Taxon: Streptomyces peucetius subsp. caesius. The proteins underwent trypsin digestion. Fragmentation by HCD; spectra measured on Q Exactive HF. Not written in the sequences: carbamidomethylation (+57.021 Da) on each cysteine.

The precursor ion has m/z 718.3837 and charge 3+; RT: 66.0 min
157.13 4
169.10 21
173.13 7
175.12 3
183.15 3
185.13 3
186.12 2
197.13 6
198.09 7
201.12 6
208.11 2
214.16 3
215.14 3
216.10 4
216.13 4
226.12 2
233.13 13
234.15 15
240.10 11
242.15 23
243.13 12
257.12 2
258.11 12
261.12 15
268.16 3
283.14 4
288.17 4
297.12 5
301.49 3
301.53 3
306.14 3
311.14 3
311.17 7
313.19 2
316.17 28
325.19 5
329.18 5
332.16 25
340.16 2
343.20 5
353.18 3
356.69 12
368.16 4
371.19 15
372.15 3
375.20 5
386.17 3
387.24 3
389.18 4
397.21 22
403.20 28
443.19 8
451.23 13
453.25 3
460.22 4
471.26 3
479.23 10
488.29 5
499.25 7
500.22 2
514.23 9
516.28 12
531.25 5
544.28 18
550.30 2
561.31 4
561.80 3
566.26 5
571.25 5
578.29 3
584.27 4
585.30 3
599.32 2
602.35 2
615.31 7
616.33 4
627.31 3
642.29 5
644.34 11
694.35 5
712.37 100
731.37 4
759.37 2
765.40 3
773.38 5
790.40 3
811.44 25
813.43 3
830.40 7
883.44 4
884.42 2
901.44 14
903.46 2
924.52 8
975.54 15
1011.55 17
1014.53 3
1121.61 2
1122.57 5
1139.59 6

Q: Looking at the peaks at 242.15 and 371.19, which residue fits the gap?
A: The residue mass of glutamate (E) is 129.04, which matches the gap of 129.04.

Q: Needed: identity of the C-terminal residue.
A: Lysine, K.

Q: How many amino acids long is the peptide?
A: Its length is 20 residues.

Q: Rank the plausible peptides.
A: GAIEQPYAAIQSLVPAFYSK - confident, 99%

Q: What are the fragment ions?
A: y2 = 234.15, y3 = 397.21, y4 = 544.28, y5 = 615.31, y6 = 712.37, y6(2+) = 356.69, y7 = 811.44, y8 = 924.52, y9 = 1011.55, b3 = 242.15, b4 = 371.19, b5 = 499.25, b7 = 759.37, b9 = 901.44, b10 = 1014.53, y2-18 = 216.13, y6-18 = 694.35, y10-18 = 1121.61, y10-17 = 1122.57, y10-18(2+) = 561.31, b4-18 = 353.18, b6-18 = 578.29, b9-18 = 883.44, b9-17 = 884.42, a3 = 214.16, a4 = 343.20, a5 = 471.26, a7 = 731.37, int AI-28 = 157.13, int PA = 169.10, int SL-28 = 173.13, int AI = 185.13, int VP = 197.13, int QS-18 = 198.09, int SL = 201.12, int IE-28 = 215.14, int QS = 216.10, int QP = 226.12, int PY-28 = 233.13, int EQ-18 = 240.10, int IE = 243.13, int EQ = 258.11, int PY = 261.12, int VPA = 268.16, int YAA = 306.14, int IQS-18 = 311.17, int AIQ = 313.19, int PAF = 316.17, int IQS = 329.18, int PYA = 332.16, int QPY = 389.18, int PYAA = 403.20, int QPYA = 460.22, int PAFY = 479.23, int PYAAI = 516.28, int PAFYS = 566.26, int PYAAIQ = 644.34